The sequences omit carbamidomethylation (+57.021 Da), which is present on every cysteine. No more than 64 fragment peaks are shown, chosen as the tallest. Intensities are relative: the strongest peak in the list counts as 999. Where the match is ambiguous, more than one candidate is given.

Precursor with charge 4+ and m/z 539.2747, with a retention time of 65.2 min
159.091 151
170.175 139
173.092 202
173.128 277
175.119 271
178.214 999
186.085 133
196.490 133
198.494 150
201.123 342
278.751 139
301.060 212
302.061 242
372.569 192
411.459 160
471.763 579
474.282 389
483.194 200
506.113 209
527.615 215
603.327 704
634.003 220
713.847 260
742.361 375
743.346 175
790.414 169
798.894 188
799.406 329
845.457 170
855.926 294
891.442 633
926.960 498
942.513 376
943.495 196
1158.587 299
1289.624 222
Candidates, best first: {"LSTAANIGHMDTPK[+114.0429]ELWR": "99%"}
Molecular formula: C93H148N28O29S
Cleavages seen: 14 of 17
Precursor neutral mass: 2153.070 Da
Peak annotations:
y1+ 175.119
y3+ 474.282
y4+ 603.327
y5+ 845.457
y6+ 942.513
y6++ 471.763
y8+ 1158.587
y9+ 1289.624
y10++ 713.847
y11++ 742.361
y12++ 798.894
y13++ 855.926
y14++ 891.442
y15++ 926.960
b2+ 201.123
a2+ 173.128
int TA 173.092
int AN 186.085
imm(W) 159.091

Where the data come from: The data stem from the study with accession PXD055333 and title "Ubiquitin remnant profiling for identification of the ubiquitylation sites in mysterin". Taxonomy: Homo sapiens. Conditions of this sample: strain: HEK293T; material: cells; genotype: mysterin RING finger and RZ finger mutant (H4014N/H4509A) overexpression; extract: K-ε-GG ubiquitin remnant peptide enrichment. Protease used: trypsin. Tandem mass spectra were obtained on Orbitrap Fusion Lumos by means of HCD fragmentation.